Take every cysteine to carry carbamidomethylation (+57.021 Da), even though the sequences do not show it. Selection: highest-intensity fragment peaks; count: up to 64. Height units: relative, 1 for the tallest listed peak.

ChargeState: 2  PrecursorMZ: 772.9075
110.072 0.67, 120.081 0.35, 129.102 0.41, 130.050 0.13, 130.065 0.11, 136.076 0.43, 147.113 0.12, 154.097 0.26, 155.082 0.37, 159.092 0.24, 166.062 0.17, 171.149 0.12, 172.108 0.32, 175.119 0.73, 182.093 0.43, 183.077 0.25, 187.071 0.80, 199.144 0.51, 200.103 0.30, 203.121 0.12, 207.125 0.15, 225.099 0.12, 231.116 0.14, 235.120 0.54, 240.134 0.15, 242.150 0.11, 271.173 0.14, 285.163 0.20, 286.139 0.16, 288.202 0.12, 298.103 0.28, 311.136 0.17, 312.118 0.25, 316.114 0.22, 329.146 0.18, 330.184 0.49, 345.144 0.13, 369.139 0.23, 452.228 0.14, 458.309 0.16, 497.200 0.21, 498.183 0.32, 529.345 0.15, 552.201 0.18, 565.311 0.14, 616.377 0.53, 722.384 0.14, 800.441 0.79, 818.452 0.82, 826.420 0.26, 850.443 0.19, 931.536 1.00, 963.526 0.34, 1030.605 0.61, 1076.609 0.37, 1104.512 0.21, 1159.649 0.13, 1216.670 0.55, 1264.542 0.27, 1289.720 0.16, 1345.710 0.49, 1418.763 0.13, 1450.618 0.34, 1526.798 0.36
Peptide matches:
1. QAEGEVLW[+15.9949]SAGIIR | highly likely, 90%
Modified residues: oxidation on W8; Molecular formula: C68H109N19O22; Explained intensity: 55%; Cleavages seen: 11 of 13; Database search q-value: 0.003
Assignments:
159.092: W immonium
172.108: a2
175.119: y1
182.093: b2-18
183.077: b2-17
187.071: EG internal
200.103: b2
242.150: AGI internal
271.173: y2-17
286.139: GEV internal
288.202: y2
298.103: EGE-18 internal
311.136: b3-18
312.118: b3-17
316.114: EGE internal
329.146: b3
369.139: b4-17
458.309: y4
497.200: b5-18
498.183: b5-17
529.345: y5
616.377: y6
800.441: y7-18
818.452: y7
931.536: y8
1030.605: y9
1159.649: y10
1216.670: y11
1345.710: y12

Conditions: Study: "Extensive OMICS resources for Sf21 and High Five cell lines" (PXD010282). Species listed for the study: Spodoptera frugiperda and Trichoplusia ni. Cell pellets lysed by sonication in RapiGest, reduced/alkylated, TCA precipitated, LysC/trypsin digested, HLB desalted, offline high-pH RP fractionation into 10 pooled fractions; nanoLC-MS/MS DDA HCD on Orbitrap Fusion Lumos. Conditions of this sample: strain: Sf21; material: cells; extract: tryptic peptides, high pH reversed-phase prefractionated; method: MaxQuant Andromeda peak list, HCD FTMS. Digestion enzyme: trypsin. Fragment peaks have been charge-reduced to 1+ wherever their charge could be determined.